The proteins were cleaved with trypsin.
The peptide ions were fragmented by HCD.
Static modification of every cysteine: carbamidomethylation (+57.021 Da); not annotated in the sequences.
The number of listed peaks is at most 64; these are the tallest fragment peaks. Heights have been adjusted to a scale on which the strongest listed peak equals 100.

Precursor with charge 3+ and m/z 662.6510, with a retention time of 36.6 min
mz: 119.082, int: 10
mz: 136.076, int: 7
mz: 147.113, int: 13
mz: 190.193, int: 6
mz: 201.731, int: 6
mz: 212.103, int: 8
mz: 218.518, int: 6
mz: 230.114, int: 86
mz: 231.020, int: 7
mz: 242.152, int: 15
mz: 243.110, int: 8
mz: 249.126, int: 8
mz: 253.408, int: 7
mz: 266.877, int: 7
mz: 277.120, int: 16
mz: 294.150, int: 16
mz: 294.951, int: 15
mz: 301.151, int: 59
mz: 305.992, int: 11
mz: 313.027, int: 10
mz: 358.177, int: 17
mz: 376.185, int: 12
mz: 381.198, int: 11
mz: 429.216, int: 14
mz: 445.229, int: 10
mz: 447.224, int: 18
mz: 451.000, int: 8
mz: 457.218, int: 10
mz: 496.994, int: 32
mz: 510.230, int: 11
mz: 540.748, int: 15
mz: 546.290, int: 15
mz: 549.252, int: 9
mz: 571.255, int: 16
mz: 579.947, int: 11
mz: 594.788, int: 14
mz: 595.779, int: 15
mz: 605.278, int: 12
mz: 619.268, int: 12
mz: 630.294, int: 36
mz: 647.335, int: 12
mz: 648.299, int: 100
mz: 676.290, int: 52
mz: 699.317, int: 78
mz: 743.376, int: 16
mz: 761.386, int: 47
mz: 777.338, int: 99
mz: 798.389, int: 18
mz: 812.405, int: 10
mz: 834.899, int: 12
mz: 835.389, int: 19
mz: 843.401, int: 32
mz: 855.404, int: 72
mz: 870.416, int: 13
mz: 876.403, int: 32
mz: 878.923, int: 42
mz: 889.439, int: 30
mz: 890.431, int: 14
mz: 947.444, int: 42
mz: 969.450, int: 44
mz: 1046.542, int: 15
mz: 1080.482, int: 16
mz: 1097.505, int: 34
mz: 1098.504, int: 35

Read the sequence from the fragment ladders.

The precursor sits at m/z 662.6510 with charge 3+, so the neutral mass is 1984.931 Da.

Reading from the C-terminal end, the y series starts at water plus a proton (19.018):
y1 147.113: +128.095 = K
y2 294.150: +147.037 = M(+15.99)
y3 457.218: +163.068 = Y
y4 571.255: +114.037 = N
y5 699.317: +128.062 = Q
y6 798.389: +99.072 = V
y7 855.404: +57.015 = G
y8 969.450: +114.046 = N
y9 1097.505: +128.055 = Q
Taking the last y ion from MH+ leaves 888.43 = an unread stretch

The b ions, taken from the N-terminus, build up from a proton (1.007):
b2 230.114: +229.107 = a gap that could be Q + T
b3 301.151: +71.037 = A
b ion 648.299: +347.148 = an unread stretch
b ion 761.386: +113.087 = L/I
b ion 889.439: +128.053 = Q

These steps get as far as [229.107]A[347.148]LQQNGVQNYM(ox)K, leaving the gaps open. Any L could be I.

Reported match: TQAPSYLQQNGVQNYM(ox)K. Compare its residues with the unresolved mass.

TQ weighs 229.106, for the gap of 229.107.
PSY weighs 347.148, for the gap of 347.148.
Calculated mass 1984.931 Da; observed 1984.931 Da.

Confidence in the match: firm
Fragment annotation: Y immonium 136.076, y1 147.113, b2-H2O 212.103, b2 230.114, int LQ 242.152, int QN 243.110, y2-NH3 277.120, y2 294.150, b3 301.151, y3 457.218, y9-NH3++ 540.748, y9++ 549.252, y4 571.255, b6-H2O 630.294, b6 648.299, y5 699.317, b7-H2O 743.376, b7 761.386, y6 798.389, y14-NH3++ 834.899, y14++ 843.401, y7 855.404, y15-NH3++ 870.416, y15++ 878.923, b8 889.439, y8 969.450, y9-NH3 1080.482, y9 1097.505, y9 13C 1098.504